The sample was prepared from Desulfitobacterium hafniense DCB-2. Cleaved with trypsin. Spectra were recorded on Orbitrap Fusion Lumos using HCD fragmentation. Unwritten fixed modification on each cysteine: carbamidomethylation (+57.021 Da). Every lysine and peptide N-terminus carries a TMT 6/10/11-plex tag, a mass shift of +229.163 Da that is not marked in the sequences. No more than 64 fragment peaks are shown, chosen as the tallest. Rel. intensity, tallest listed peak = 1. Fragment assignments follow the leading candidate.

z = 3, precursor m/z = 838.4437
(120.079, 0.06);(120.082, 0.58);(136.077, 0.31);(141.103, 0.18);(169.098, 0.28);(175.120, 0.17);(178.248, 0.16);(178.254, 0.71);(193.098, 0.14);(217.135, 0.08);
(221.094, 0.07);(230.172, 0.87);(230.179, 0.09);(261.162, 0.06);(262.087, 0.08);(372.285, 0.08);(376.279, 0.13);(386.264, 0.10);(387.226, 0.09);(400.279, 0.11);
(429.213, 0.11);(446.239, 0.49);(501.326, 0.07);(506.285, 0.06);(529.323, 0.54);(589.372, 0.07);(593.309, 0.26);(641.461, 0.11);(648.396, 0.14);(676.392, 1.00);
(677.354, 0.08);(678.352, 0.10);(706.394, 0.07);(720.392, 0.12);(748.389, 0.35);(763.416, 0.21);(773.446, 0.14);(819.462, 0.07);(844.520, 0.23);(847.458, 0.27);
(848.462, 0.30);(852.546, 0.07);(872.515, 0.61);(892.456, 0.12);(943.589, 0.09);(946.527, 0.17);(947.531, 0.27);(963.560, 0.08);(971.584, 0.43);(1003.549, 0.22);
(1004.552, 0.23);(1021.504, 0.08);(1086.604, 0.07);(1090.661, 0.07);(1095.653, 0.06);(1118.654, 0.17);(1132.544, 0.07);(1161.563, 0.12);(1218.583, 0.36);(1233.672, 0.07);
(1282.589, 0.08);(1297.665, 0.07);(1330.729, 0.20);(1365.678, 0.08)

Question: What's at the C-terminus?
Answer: It is arginine (R).

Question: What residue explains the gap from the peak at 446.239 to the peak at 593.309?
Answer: The distance between the peaks is 147.070, which fits the residue mass of phenylalanine (F), 147.068.

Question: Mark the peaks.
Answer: y1 = 175.120; y4 = 446.239; y5 = 593.309; y6 = 706.394; y7 = 763.416; y8 = 892.456; y9 = 1021.504; y12 = 1282.589; b2 = 400.279; b3 = 529.323; b4 = 676.392; b5 = 773.446; b6 = 872.515; b7 = 971.584; b8 = 1118.654; y4-NH3 = 429.213; y11-CH4SO = 1161.563; y12-CH4SO = 1218.583; a2 = 372.285; a3 = 501.326; a4 = 648.396; a6 = 844.520; a7 = 943.589; a8 = 1090.661; FL internal = 261.162; GGM[Oxidation] internal = 262.087; F immonium = 120.082; intact tag = 230.172

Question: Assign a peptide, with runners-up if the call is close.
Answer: GLEFPVVFLGGM[Oxidation]EEGIFPSSR - almost certain, 99%

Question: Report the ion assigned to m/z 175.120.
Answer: That peak, m/z 175.120, is y1: the last residue (R), charge 1+.